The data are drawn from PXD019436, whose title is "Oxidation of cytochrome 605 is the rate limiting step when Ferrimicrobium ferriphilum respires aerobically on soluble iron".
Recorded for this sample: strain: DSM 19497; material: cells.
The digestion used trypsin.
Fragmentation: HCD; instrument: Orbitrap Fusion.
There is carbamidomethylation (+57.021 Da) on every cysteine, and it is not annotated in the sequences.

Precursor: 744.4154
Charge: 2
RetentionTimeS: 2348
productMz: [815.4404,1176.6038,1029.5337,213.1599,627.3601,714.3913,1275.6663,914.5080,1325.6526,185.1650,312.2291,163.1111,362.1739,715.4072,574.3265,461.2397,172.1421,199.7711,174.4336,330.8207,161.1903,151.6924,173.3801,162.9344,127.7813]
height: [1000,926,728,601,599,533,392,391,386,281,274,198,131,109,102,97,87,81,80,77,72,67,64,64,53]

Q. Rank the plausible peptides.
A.
1. VIVFDVTSPGNIAR, probability 0.99

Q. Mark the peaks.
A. 627.3601 [y6]; 714.3913 [y7]; 815.4404 [y8]; 914.5080 [y9]; 1029.5337 [y10]; 1176.6038 [y11]; 1275.6663 [y12]; 213.1599 [b2]; 312.2291 [b3]; 574.3265 [b5]; 185.1650 [a2]; 362.1739 [int VFD]; 461.2397 [int VFDV]